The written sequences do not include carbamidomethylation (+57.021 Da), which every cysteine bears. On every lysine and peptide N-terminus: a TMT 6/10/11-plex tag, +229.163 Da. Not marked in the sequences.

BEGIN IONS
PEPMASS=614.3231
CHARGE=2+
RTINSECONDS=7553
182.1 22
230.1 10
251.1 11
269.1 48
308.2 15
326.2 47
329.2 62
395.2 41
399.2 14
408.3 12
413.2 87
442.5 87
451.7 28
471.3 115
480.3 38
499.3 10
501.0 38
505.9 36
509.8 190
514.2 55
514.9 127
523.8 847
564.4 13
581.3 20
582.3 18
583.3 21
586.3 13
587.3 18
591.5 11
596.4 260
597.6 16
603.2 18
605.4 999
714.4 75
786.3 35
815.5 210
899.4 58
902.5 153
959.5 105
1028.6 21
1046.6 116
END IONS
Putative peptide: VIGNTTSGSY
Certainty: 99%
Other contenders: n/a
Monoisotopic mass: 1226.6346 Da | Matched intensity: 63% | Cleavages seen: 8 of 9 | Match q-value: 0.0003 | Protein's organism: Rattus norvegicus | Cleavage: one end was not made by the enzyme | Order not fixed by the main ion series: N4-T5
Peak identities: {"y1": 182.1, "y2": 269.1, "y3": 326.2, "b1": 329.2, "y4-H2O": 395.2, "y4": 413.2, "b2": 442.5, "a3": 471.3, "b3": 499.3, "y5": 514.2, "b4-NH3": 596.4, "prec-H2O++": 605.4, "b5": 714.4, "y8": 786.3, "b6": 815.5, "y9": 899.4, "b7": 902.5, "b8": 959.5, "b9-H2O": 1028.6, "b9": 1046.6}

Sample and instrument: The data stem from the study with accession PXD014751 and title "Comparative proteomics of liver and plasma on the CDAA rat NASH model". The analysed material came from Rattus norvegicus. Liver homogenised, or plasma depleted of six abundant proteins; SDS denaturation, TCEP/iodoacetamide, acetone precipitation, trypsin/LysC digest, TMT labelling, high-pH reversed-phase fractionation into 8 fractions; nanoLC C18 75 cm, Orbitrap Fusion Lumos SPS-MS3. The sample: strain: Han Wistar (RjHan:WI); time: 12 weeks on diet; diet: CDAA and CSAA animals mixed in one TMT plex. Peptides were produced with trypsin as the protease. Fragmentation: CID; instrument: Orbitrap Fusion Lumos. Expect fragment mass errors of up to 0.5 m/z.